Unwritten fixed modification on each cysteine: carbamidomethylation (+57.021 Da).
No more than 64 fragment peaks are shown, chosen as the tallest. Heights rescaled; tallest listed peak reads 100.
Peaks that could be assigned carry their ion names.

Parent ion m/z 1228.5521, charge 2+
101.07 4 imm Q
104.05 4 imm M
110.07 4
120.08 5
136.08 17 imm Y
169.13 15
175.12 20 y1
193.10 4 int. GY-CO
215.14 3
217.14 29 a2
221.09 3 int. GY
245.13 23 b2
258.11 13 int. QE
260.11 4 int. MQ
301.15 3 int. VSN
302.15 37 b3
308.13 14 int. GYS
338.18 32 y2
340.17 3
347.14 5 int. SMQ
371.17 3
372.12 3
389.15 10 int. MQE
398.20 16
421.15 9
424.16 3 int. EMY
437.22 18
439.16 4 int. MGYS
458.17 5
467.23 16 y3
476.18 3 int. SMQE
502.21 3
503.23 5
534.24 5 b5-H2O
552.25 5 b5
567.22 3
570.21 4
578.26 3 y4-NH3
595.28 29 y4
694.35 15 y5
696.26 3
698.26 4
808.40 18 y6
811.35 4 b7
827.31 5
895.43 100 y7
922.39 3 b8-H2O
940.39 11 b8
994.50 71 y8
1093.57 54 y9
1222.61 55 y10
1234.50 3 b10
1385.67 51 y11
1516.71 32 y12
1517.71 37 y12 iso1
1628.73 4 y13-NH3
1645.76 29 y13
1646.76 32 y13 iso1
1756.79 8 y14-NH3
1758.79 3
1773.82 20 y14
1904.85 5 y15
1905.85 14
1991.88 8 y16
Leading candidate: IMGYSMQEMYEVVSNVQEYR (0.99)
Modifications: none | Elemental formula: C106H162N26O35S3 | Mass error: +1.6 ppm | Protein: Coenzyme Q-binding protein COQ10 homolog A, mitochondrial (COQ10A, Q96MF6) | Residues: 92-111 | Observed mass: 2455.090 Da | Order not shown by the fragments: I1-M2

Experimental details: Species of origin: Homo sapiens. Sample details: material: kidney tissue; method: LC-MS/MS, Q Exactive HF. Digestion was done with trypsin. Fragmentation type: HCD.